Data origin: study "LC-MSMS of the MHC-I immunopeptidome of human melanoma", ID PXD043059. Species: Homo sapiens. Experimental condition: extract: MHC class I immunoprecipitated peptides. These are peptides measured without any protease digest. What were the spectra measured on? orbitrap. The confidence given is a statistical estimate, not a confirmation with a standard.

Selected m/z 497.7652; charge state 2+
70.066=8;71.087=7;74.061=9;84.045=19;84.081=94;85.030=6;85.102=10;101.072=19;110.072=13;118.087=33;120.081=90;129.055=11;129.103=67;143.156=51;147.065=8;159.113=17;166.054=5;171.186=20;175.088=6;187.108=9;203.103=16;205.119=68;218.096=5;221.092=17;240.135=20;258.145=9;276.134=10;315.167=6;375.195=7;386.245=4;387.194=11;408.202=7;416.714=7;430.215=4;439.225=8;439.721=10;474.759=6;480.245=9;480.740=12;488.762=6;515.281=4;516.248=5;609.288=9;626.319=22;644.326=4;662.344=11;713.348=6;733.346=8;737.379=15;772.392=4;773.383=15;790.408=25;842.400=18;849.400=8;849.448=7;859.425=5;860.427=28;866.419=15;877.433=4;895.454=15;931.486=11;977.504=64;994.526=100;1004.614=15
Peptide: KEKEFQSV, 0.99
Modified residues: none; Chemical formula: C44H71N11O15; Monoisotopic mass: 993.5131 Da; Precursor mass error: +2.7 ppm; Share of listed intensity explained: 57%; Bonds covered: 7 of 7; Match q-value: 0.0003; Protein match: Pre-mRNA cleavage complex 2 protein Pcf11 (PCF11, O94913); Location: 1425-1432; Taxon: Homo sapiens; Neutral mass: 993.516 Da; Stretches of unproven order: none
Peak labels: 84.05 Imm-E-H2O | 84.08 Imm-K-NH3 | 101.07 Imm-Q | 118.09 y1 | 120.08 Imm-F | 187.11 y2-H2O | 205.12 y2 | 240.14 b2-H2O | 258.15 b2 | 315.17 y3-H2O | 386.25 b3 | 387.19 b6-NH3^2+ | 430.22 b7-H2O^2+ | 439.23 b7^2+ | 480.25 y4 | 488.76 p-H2O^2+ | 515.28 b4 | 609.29 y5 | 662.34 b5 | 737.38 y6 | 772.39 b6-H2O | 773.38 b6-NH3 | 790.41 b6 | 849.40 y7-NH3 | 849.45 a7 | 859.43 b7-H2O | 860.43 b7-NH3 | 866.42 y7 | 877.43 b7 | 994.53 p